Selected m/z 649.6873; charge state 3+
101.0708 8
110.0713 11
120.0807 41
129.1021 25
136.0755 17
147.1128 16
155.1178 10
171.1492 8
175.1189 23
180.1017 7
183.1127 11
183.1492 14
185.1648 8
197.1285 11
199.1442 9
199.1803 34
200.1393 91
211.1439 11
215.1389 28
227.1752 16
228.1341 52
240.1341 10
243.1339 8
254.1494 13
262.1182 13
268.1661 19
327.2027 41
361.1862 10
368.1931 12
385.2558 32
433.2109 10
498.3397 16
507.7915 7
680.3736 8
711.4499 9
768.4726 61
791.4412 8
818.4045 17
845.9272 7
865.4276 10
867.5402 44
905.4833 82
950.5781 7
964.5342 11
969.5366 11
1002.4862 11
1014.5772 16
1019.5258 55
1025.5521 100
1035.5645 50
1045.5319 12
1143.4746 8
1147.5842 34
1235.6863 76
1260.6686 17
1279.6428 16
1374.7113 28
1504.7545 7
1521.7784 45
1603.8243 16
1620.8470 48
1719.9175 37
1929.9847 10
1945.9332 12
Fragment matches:
y1 +R: 175.1189
y5: 680.3736
y7 +PQ: 905.4833
y8 +N: 1019.5258
y9 +Q: 1147.5842
y10 +L: 1260.6686
y11 +N: 1374.7113
y12 +F: 1521.7784
y13 +V: 1620.8470
y14 +V: 1719.9175
b2 +NL: 228.1341
b3 +V: 327.2027
y12-NH3: 1504.7545
y13-NH3: 1603.8243
a2: 200.1393
internal-VV-CO: 171.1492
internal-VV: 199.1442
internal-FN: 262.1182
internal-VFN: 361.1862
immonium Q: 101.0708
immonium F: 120.0807
First choice: NLVVFNLQNPQTEFKR (confident)
Chemical formula: C88H139N25O25 | Calculated monoisotopic mass: 1946.0374 Da | Precursor mass error: +1.4 ppm | Share of listed intensity explained: 44% | Cleavages seen: 10 of 15 | Precursor neutral mass: 1946.040 Da

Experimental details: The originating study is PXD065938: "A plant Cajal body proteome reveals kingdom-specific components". The sample analysed here came from Nicotiana benthamiana. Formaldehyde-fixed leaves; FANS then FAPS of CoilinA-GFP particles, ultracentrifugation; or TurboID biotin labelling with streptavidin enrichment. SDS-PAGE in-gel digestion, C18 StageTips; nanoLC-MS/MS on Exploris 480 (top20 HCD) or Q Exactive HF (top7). Recorded for this sample: material: leaf nuclear fractions and isolated Cajal bodies; extract: fluorescence-activated sorted nuclei and particles, crosslink reversed; method: label-free, Orbitrap Exploris 480, top20 HCD; pooled peak list. The proteins had been digested by trypsin. Note that fragments of known charge are reported as if singly charged.